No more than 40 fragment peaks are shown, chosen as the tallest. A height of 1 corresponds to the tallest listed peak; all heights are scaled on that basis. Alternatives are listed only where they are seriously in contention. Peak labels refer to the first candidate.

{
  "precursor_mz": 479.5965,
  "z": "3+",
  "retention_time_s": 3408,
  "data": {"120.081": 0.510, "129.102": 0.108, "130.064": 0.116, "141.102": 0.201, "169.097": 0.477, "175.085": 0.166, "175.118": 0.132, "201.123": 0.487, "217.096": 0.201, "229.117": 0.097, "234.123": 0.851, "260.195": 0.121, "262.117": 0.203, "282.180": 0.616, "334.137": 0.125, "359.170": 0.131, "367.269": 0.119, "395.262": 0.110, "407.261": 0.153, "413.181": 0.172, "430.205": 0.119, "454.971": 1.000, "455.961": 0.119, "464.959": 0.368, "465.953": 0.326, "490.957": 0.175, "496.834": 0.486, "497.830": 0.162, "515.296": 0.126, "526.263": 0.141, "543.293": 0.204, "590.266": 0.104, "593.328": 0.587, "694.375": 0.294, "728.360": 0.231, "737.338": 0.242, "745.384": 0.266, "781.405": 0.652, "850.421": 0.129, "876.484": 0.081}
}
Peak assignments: imm F at 120.08, y1-H2O at 129.10, a2 at 234.12, y2 at 260.20, b2 at 262.12, internal PAL at 282.18, internal GEF at 334.14, b3 at 359.17, internal PALL at 395.26, y3 at 407.26, b4-NH3 at 413.18, b4 at 430.21, a5 at 515.30, b5-NH3 at 526.26, b5 at 543.29, y5 at 593.33, y6 at 694.38, y7 at 781.41, y8-H2O at 876.48
ID: NFPALLSTGEFLK, probability 0.99
Formula: C68H105N15O19; Residues whose order the peaks leave open: N1-F2, G9-E10, L12-K13

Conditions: The biological material was derived from Homo sapiens. The sample was digested using trypsin. Which fragmentation method? HCD.